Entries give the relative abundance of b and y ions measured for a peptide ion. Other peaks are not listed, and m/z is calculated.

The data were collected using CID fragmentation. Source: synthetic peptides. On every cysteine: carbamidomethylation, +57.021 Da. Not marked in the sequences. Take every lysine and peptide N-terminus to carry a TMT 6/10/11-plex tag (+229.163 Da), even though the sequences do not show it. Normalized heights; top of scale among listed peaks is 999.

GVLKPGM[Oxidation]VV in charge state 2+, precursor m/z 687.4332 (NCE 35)
[287.1917]=120 b1
[386.2601]=280 b2
[428.8047]=789 b4++
[477.3311]=40 b5++
[499.3441]=280 b3
[505.8418]=140 b6++
[518.2643]=370 y5
[579.3595]=699 b7++
[628.8937]=979 b8++
[856.6021]=999 b4
[875.5222]=180 y6
[988.6063]=190 y7
[1010.6763]=20 b6
[1087.6747]=30 y8
[1157.7117]=20 b7

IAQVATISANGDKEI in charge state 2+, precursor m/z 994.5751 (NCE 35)
[343.2543]=158 b1
[414.2914]=105 b2
[488.2691]=70 y7++
[531.7851]=18 y8++
[542.3500]=473 b3
[588.3271]=18 y9++
[618.4024]=561 y3
[641.4184]=368 b4
[674.3695]=53 y11++
[712.4555]=263 b5
[723.9037]=35 y12++
[733.4293]=123 y4
[790.4508]=263 y5
[813.5032]=421 b6
[823.4515]=70 y14++
[864.5065]=719 b13++
[904.4937]=280 y6
[926.5872]=245 b7
[929.0277]=999 b14++
[975.5308]=245 y7
[1013.6193]=140 b8
[1062.5629]=614 y8
[1084.6564]=35 b9
[1175.6470]=158 y9
[1198.6993]=88 b10
[1255.7208]=35 b11
[1276.6946]=263 y10
[1347.7317]=473 y11
[1370.7477]=315 b12
[1446.8002]=228 y12
[1574.8588]=53 y13
[1645.8959]=140 y14

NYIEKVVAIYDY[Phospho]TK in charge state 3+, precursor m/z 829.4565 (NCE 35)
[344.2131]=60 b1
[360.6802]=10 y3++
[376.2757]=310 y1
[418.1936]=10 y4++
[477.3234]=80 y2
[499.7253]=40 y5++
[507.2765]=70 b2
[553.8342]=330 b5++
[556.2673]=40 y6++
[603.3683]=719 b6++
[620.3605]=80 b3
[641.3201]=60 y8++
[652.9026]=679 b7++
[688.4211]=999 b8++
[690.8543]=30 y9++
[720.3531]=420 y3
[744.9631]=779 b9++
[749.4031]=180 b4
[835.3800]=90 y4
[869.4833]=130 y10++
[884.0083]=480 b11++
[934.0046]=50 y11++
[990.5466]=100 y12++
[998.4434]=569 y5
[1005.5231]=110 b12++
[1056.0470]=80 b13++
[1072.0782]=80 y13++
[1106.6610]=30 b5
[1111.5275]=240 y6
[1182.5646]=300 y7
[1205.7294]=30 b6
[1281.6329]=140 y8
[1304.7979]=30 b7
[1375.8350]=30 b8
[1380.7013]=30 y9
[1488.9191]=20 b9

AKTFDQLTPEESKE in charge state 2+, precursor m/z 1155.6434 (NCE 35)
[505.3183]=40 y2
[592.3503]=130 y3
[658.4652]=70 b2
[721.3929]=110 y4
[759.5129]=50 b3
[850.4355]=30 y5
[859.9719]=30 b11++
[903.4879]=20 b12++
[906.5813]=50 b4
[947.4883]=519 y6
[1005.5434]=110 y13++
[1021.6083]=999 b5
[1048.5360]=150 y7
[1082.1168]=200 b13++
[1161.6200]=10 y8
[1262.7509]=140 b7
[1289.6786]=300 y9
[1363.7986]=210 b8
[1404.7056]=50 y10
[1551.7739]=40 y11
[1589.8939]=70 b10
[1652.8217]=40 y12
[1718.9365]=80 b11

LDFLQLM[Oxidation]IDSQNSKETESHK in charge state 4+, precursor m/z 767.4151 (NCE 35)
[257.1710]=42 y2++
[300.6870]=64 y3++
[343.2543]=106 b1
[365.2083]=21 y4++
[376.2757]=298 y1
[415.7321]=85 y5++
[458.2812]=149 b2
[468.6013]=42 y8+++
[506.6157]=42 y9+++
[513.3347]=170 y2
[549.3018]=42 y10+++
[578.3125]=255 y11+++
[600.3667]=255 y3
[605.3496]=361 b3
[616.6548]=64 y12+++
[654.3495]=191 y13+++
[658.8824]=128 y7++
[702.3984]=213 y8++
[703.3613]=298 y14+++
[718.4337]=404 b4
[729.4092]=191 y4
[741.0560]=298 y15+++
[759.4199]=170 y9++
[783.7422]=42 y16+++
[821.4369]=42 y17+++
[823.4491]=255 y10++
[830.4570]=149 y5
[846.4922]=850 b5
[866.9651]=765 y11++
[870.4597]=128 y18+++
[897.7949]=128 b19+++
[908.8020]=42 y19+++
[924.4786]=999 y12++
[959.4995]=340 y6
[981.0206]=786 y13++
[1054.5383]=361 y14++
[1106.6117]=149 b7
[1111.0803]=128 y15++
[1119.0980]=128 b15++
[1219.6958]=42 b8
[1234.1432]=64 b17++
[1277.6592]=42 b18++
[1334.7228]=64 b9

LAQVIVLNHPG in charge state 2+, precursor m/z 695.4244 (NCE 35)
[310.1510]=40 y3
[343.2543]=60 b1
[414.2914]=20 b2
[424.1939]=30 y4
[537.2780]=50 y5
[542.3500]=40 b3
[609.3820]=999 b9++
[636.3464]=50 y6
[641.4184]=120 b4
[657.9084]=220 b10++
[749.4304]=20 y7
[754.5024]=200 b5
[848.4988]=10 y8
[853.5709]=250 b6
[966.6549]=230 b7
[976.5574]=10 y9
[1047.5946]=40 y10
[1080.6979]=490 b8
[1217.7567]=90 b9

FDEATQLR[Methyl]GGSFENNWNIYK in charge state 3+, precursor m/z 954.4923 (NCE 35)
[376.2757]=310 y1
[377.2386]=150 b1
[383.7367]=20 y4++
[492.2656]=699 b2
[539.3391]=709 y2
[602.8298]=110 b8++
[621.3082]=250 b3
[631.3406]=30 b9++
[652.4232]=290 y3
[655.3406]=20 y8++
[659.8513]=50 b10++
[692.3453]=140 b4
[703.3673]=60 b11++
[728.8748]=20 y9++
[766.4661]=430 y4
[772.3907]=20 y10++
[776.9015]=90 b12++
[793.3929]=120 b5
[800.9015]=30 y11++
[829.4122]=40 y12++
[841.4228]=529 b13++
[898.4443]=200 b14++
[914.4706]=180 y13++
[921.4515]=330 b6
[971.0126]=100 y14++
[1034.5356]=430 b7
[1048.5054]=280 b16++
[1066.5883]=140 y6
[1085.5658]=150 y16++
[1105.5269]=839 b17++
[1121.0844]=450 y17++
[1162.0688]=130 b18++
[1180.6312]=270 y7
[1185.6056]=999 y18++
[1204.6523]=50 b8
[1243.6006]=320 b19++
[1261.6738]=20 b9
[1309.6738]=90 y8
[1318.6953]=40 b10
[1405.7273]=10 b11
[1456.7422]=30 y9
[1543.7743]=10 y10
[1552.7958]=10 b12
[1600.7958]=20 y11
[1657.8171]=60 y12
[1681.8383]=40 b13
[1795.8812]=10 b14

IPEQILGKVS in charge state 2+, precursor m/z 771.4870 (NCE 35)
[343.2543]=340 b1
[562.3762]=20 y3
[569.3496]=80 b3
[600.3635]=40 y9++
[619.3976]=140 y4
[669.4315]=280 b8++
[697.4082]=40 b4
[718.9657]=420 b9++
[732.4817]=110 y5
[810.4922]=50 b5
[845.5658]=40 y6
[923.5764]=60 b6
[973.6243]=70 y7
[980.5978]=10 b7
[1102.6670]=10 y8
[1199.7197]=999 y9

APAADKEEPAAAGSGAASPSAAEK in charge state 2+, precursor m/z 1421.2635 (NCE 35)
[469.2972]=20 b3
[505.3183]=40 y2
[540.3343]=10 b4
[576.3555]=60 y3
[647.3926]=20 y4
[655.3613]=200 b5
[666.8515]=10 y13++
[790.9379]=30 b12++
[819.4486]=20 b13++
[831.4774]=400 y6
[862.9646]=20 b14++
[891.4753]=40 b15++
[915.4576]=20 y18++
[918.5094]=110 y7
[926.9939]=30 b16++
[989.5465]=100 y8
[1006.0284]=60 b18++
[1012.6191]=70 b6
[1054.5548]=30 b19++
[1060.5836]=40 y9
[1094.0865]=320 y19++
[1098.0708]=100 b20++
[1117.6051]=140 y10
[1133.5895]=50 b21++
[1141.6617]=220 b7
[1151.6000]=30 y20++
[1169.1080]=90 b22++
[1204.6371]=70 y11
[1222.6371]=20 y22++
[1233.6293]=30 b23++
[1261.6586]=390 y12
[1270.7043]=999 b8
[1271.1635]=300 y23++
[1332.6957]=170 y13
[1367.7571]=210 b9
[1403.7328]=90 y14
[1438.7942]=70 b10
[1474.7699]=30 y15
[1509.8313]=60 b11
[1571.8226]=410 y16
[1580.8684]=90 b12
[1637.8899]=20 b13
[1700.8652]=190 y17
[1724.9219]=10 b14
[1781.9434]=70 b15
[1829.9078]=60 y18
[1852.9805]=20 b16
[1924.0176]=70 b17

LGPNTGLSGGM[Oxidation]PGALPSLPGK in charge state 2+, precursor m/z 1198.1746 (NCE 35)
[376.2757]=100 y1
[530.3500]=699 y3
[643.4340]=799 y4
[712.4191]=200 b5
[769.4406]=100 b6
[827.5188]=999 y6
[842.4687]=100 y16++
[882.5247]=200 b7
[940.6029]=699 y7
[969.5566]=699 b8
[998.5404]=100 y19++
[1011.6400]=300 y8
[1026.5781]=200 b9
[1027.0511]=200 y20++
[1068.6615]=100 y9
[1083.5996]=300 b10
[1230.6350]=400 b11
[1455.7463]=300 b14
[1513.8246]=100 y14
[1568.8304]=500 b15
[1752.9152]=200 b17
[1865.9993]=200 b18